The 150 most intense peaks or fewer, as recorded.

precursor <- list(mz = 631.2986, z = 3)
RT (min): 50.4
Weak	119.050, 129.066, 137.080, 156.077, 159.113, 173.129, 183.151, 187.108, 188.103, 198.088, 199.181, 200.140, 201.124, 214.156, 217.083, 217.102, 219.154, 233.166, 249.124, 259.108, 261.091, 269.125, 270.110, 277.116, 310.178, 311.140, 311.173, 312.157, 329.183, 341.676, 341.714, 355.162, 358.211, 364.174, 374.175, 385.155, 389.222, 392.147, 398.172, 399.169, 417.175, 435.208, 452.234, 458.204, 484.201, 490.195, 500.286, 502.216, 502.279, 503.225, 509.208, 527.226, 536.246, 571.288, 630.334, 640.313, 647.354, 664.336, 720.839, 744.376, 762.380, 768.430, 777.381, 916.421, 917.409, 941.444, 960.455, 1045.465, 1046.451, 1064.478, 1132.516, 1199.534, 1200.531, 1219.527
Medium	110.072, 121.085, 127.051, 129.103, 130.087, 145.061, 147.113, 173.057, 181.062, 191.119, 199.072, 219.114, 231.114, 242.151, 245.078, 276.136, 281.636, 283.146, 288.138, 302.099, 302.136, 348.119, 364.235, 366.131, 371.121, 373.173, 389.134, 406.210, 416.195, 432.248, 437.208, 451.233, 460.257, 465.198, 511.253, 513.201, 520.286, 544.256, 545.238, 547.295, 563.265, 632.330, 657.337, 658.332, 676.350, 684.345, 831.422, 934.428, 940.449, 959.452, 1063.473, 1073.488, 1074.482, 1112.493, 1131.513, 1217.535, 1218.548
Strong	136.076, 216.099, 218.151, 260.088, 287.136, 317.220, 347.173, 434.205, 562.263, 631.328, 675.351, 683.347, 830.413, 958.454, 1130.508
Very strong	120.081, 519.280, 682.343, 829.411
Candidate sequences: {"SQAFQLSGDEFYSDVAK": 0.99}
Monoisotopic mass: 1890.8636 Da
Error: +5.5 ppm
Share of listed intensity explained: 86%
Backbone bonds with an ion: 15 of 16
Protein match: Spermatogenesis-associated protein 20 (SPATA20, Q8TB22)
Residues the ladder does not order: S1-Q2
Fragment annotation: {"120.08": "imm. F", "121.09": "imm. F isotope", "127.05": "SG-H2O internal", "129.10": "y1-H2O+", "130.09": "y1-NH3+", "136.08": "imm. Y", "137.08": "imm. Y isotope", "145.06": "SG internal", "147.11": "y1+", "159.11": "y3++", "173.06": "GD internal", "188.10": "a2+", "191.12": "AF-CO internal", "198.09": "b2-H2O+", "199.07": "b2-NH3+", "200.14": "y2-H2O+", "201.12": "y2-NH3+", "214.16": "QL-CO internal", "216.10": "b2+", "217.08": "DE-CO internal", "217.10": "b2+ isotope", "218.15": "y2+", "219.11": "AF internal", "219.15": "y2+ isotope", "242.15": "QL internal", "245.08": "DE internal", "260.09": "SGD internal", "261.09": "SGD internal isotope", "269.13": "b3-H2O+", "270.11": "b3-NH3+", "276.14": "FQ internal", "283.15": "FY-CO internal", "287.14": "b3+", "288.14": "b3+ isotope", "302.10": "GDE internal", "302.14": "SDV internal", "311.14": "FY internal", "311.17": "QLS-H2O internal", "317.22": "y3+", "329.18": "QLS internal", "341.68": "y6++", "347.17": "QAF internal", "348.12": "YSD-H2O internal", "366.13": "YSD internal", "373.17": "LSGD internal", "374.18": "LSGD internal isotope", "389.13": "SGDE internal", "389.22": "FQL internal", "392.15": "DEF internal", "398.17": "FYS internal", "406.21": "a4+", "416.20": "b4-H2O+", "417.18": "b4-NH3+", "432.25": "y4+", "434.21": "b4+", "435.21": "b4+ isotope", "460.26": "AFQL internal", "465.20": "YSDV internal", "513.20": "FYSD internal", "519.28": "y5+", "520.29": "y5+ isotope", "544.26": "b5-H2O+", "545.24": "b5-NH3+", "562.26": "b5+", "563.27": "b5+ isotope", "647.35": "a6+", "657.34": "b6-H2O+", "664.34": "y6-H2O+", "675.35": "b6+", "676.35": "b6+ isotope", "682.34": "y6+", "683.35": "y6+ isotope", "684.35": "y6+ 2nd isotope", "720.84": "y13-H2O++", "744.38": "b7-H2O+", "762.38": "b7+", "829.41": "y7+", "830.41": "y7+ isotope", "831.42": "y7+ 2nd isotope", "916.42": "b9-H2O+", "917.41": "b9-NH3+", "934.43": "b9+", "940.45": "y8-H2O+", "941.44": "y8-H2O+ isotope", "958.45": "y8+", "959.45": "y8+ isotope", "960.46": "y8+ 2nd isotope", "1045.47": "b10-H2O+", "1046.45": "b10-NH3+", "1063.47": "b10+", "1064.48": "b10+ isotope", "1073.49": "y9+", "1074.48": "y9+ isotope", "1112.49": "y10-H2O+", "1130.51": "y10+", "1131.51": "y10+ isotope", "1132.52": "y10+ 2nd isotope", "1199.53": "y11-H2O+", "1200.53": "y11-H2O+ isotope", "1217.54": "y11+", "1218.55": "y11+ isotope"}

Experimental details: The origin of the sample is Homo sapiens. Fragmented using HCD.